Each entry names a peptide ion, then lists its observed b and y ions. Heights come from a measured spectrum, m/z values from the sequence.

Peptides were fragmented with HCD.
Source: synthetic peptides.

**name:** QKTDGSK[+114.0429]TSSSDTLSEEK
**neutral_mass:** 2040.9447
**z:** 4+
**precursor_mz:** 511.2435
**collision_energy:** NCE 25
mass/charge	Relative	assignment
147.113	4.0	y1
246.619	4.0	y4^2+
276.155	10.0	y2
303.161	8.0	y5^2+
309.148	1.0	b6^2+
353.685	5.0	y6^2+
405.198	6.0	y3
411.198	2.0	y7^2+
430.217	2.0	b7^2+
446.204	5.0	b12^3+
454.714	2.0	y8^2+
473.235	4.0	b4
479.887	5.0	b13^3+
480.741	1.0	b8^2+
492.230	100.0	y4
498.230	8.0	y9^2+
504.906	4.0	y13^3+
524.257	2.0	b9^2+
530.257	3.0	b5
541.746	2.0	y10^2+
567.773	3.0	b10^2+
592.270	1.0	y11^2+
605.314	37.0	y5
611.289	4.0	b11^2+
617.289	3.0	b6
668.802	21.0	b12^2+
706.362	21.0	y6
713.339	2.0	y12^2+
719.326	33.0	b13^2+
775.868	3.0	b14^2+
785.366	1.0	y14^2+
821.389	9.0	y7
908.421	3.0	y8
995.453	2.0	y9

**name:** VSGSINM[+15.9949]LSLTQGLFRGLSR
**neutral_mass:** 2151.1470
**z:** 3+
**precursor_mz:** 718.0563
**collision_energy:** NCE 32
mass/charge	Relative	assignment
175.119	21.9	y1
187.108	27.1	b2
244.129	4.2	b3
331.161	16.7	b4
517.299	4.2	y9^2+
567.823	14.6	y10^2+
624.365	17.7	y11^2+
667.881	100.0	y12^2+
705.324	4.2	b7
724.423	85.4	y13^2+
797.940	70.8	y14^2+
854.962	95.8	y15^2+
911.504	20.8	y16^2+
983.531	38.5	y18^2+
1027.047	32.3	y19^2+

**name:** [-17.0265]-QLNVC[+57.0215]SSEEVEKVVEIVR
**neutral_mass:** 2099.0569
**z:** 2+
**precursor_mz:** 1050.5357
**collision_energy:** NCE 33
mass/charge	Relative	assignment
175.119	22.0	y1
225.123	13.0	b2
274.187	9.0	y2
339.166	100.0	b3
387.271	15.0	y3
438.235	67.0	b4
516.314	20.0	y4
598.265	13.0	b5
600.353	3.0	y10^2+
615.382	29.0	y5
664.875	2.0	y11^2+
685.297	3.0	b6
708.391	6.0	y12^2+
714.451	22.0	y6
751.907	8.0	y13^2+
831.922	16.0	y14^2+
842.546	20.0	y7
881.456	5.0	y15^2+
938.478	2.0	y16^2+
971.588	27.0	y8
1030.415	2.0	b9
1070.657	19.0	y9
1199.699	18.0	y10
1328.742	13.0	y11
1415.774	20.0	y12
1502.806	25.0	y13
1584.757	2.0	b14
1662.837	22.0	y14
1713.800	1.0	b15

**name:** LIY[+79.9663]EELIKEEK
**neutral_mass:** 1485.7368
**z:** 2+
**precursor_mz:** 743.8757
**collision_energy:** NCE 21
mass/charge	Relative	assignment
147.113	15.0	y1
227.175	28.0	b2
276.155	40.0	y2
405.198	19.0	y3
470.205	26.0	b3
533.293	57.0	y4
599.248	13.0	b4
630.792	100.0	y9^2+
646.377	32.0	y5
670.823	4.0	b10^2+
687.334	29.0	y10^2+
728.290	28.0	b5
759.461	23.0	y6
841.374	36.0	b6
888.504	16.0	y7
954.458	45.0	b7
1017.546	17.0	y8
1082.553	4.0	b8
1211.596	36.0	b9
1260.576	57.0	y9
1340.639	17.0	b10

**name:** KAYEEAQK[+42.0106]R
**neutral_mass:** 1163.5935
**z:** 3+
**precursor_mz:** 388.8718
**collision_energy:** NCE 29
mass/charge	Relative	assignment
175.119	32.0	y1
200.139	6.0	b2
237.145	2.0	y3^2+
345.224	70.0	y2
363.203	19.0	b3
473.283	100.0	y3
492.245	27.0	b4
544.320	35.0	y4
621.288	30.0	b5

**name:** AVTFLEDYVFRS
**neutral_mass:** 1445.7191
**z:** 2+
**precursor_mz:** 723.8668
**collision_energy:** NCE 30
mass/charge	Relative	assignment
171.113	47.0	b2
262.151	15.0	y2
272.160	44.0	b3
409.219	26.0	y3
419.229	10.0	b4
508.288	20.0	y4
514.756	3.0	y8^2+
532.313	6.0	b5
588.290	3.0	y9^2+
638.814	2.0	y10^2+
661.356	1.0	b6
671.351	38.0	y5
786.378	52.0	y6
915.421	100.0	y7
939.446	1.0	b8
1028.505	79.0	y8
1175.573	36.0	y9
1276.621	39.0	y10

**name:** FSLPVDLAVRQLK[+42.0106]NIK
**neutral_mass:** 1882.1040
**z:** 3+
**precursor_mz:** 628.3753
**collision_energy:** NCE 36
mass/charge	Relative	assignment
147.113	14.0	y1
235.108	21.0	b2
260.197	9.0	y2
374.240	12.0	y3
544.345	8.0	y4
556.351	6.0	y9^2+
612.893	23.0	y10^2+
670.406	36.0	y11^2+
719.941	33.0	y12^2+
768.467	100.0	y13^2+
785.488	1.0	y6
825.009	9.0	y14^2+
868.525	8.0	y15^2+
941.589	6.0	y7
1040.657	4.0	y8
1111.695	8.0	y9
1224.779	5.0	y10
1339.806	11.0	y11
1438.874	3.0	y12

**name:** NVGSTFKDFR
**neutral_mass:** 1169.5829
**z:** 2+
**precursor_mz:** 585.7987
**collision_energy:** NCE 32
mass/charge	Relative	assignment
175.119	13.0	y1
214.119	24.0	b2
271.140	4.0	b3
322.187	83.0	y2
407.216	3.0	y6^2+
437.214	7.0	y3
450.732	4.0	y7^2+
479.243	25.0	y8^2+
528.777	11.0	y9^2+
565.309	5.0	y4
712.378	11.0	y5
813.425	13.0	y6
849.410	15.0	b8
900.457	17.0	y7
957.479	100.0	y8